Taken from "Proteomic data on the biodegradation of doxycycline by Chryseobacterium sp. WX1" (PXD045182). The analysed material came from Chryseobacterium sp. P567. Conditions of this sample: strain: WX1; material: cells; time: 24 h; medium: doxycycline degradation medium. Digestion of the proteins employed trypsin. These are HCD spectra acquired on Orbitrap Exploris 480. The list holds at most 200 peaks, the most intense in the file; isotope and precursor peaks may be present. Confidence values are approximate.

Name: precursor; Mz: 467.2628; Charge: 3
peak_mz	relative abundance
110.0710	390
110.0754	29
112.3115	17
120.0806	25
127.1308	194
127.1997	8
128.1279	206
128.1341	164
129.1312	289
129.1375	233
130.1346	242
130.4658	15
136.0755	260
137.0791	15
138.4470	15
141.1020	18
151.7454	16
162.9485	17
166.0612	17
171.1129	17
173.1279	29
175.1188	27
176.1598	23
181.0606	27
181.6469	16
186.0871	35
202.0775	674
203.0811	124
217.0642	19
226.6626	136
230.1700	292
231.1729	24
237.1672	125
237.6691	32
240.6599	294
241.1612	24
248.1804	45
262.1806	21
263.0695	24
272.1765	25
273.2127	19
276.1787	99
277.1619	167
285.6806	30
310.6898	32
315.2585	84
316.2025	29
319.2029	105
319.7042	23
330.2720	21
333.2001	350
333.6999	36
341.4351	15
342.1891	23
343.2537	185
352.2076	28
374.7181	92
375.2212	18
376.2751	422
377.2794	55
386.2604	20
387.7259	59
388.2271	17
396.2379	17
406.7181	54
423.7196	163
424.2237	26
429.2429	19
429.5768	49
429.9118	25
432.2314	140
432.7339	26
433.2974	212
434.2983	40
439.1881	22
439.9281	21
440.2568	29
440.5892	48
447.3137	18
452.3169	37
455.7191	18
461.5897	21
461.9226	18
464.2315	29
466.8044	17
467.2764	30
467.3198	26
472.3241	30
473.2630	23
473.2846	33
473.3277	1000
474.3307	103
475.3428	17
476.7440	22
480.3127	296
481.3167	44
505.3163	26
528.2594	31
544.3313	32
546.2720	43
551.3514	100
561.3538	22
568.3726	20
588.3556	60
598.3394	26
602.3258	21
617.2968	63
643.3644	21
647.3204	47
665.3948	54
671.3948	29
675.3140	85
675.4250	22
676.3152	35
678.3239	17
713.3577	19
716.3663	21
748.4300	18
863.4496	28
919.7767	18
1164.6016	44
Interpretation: (+229.16)-IHANM(+15.99)DPK(+229.16) [very strong]
Modifications: a TMT 6/10/11-plex tag on the N-terminus, oxidation on M5 and a TMT 6/10/11-plex tag on K8
Calculated monoisotopic mass: 1398.7695 Da
Mass error: -2.1 ppm
Bonds covered: 7 of 7
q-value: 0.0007
Neutral mass: 1398.767 Da
Stretches of unproven order: none
Peak labels:
110.0710  imm H
127.1308  reporter
128.1279  reporter
128.1341  reporter
129.1312  reporter
129.1375  reporter
130.1346  reporter
186.0871  AN internal
230.1700  tag ion
231.1729  tag ion M+1
237.1672  y2++
237.6691  y2++ M+1
240.6599  b2++
241.1612  b2++ M+1
263.0695  M(+15.99)D internal
276.1787  b3++
315.2585  a1+
333.2001  b4++
333.6999  b4++ M+1
343.2537  b1+
376.2751  y1+
377.2794  y1+ M+1
406.7181  b5++
452.3169  a2+
455.7191  b6-NH3++
461.5897  p-NH3+++
461.9226  p-NH3+++ M+1
464.2315  b6++
473.3277  y2+
474.3307  y2+ M+1
480.3127  b2+
481.3167  b2+ M+1
551.3514  b3+
588.3556  y3+
665.3948  b4+
671.3948  y4-CH4SO+
748.4300  b5-CH4SO+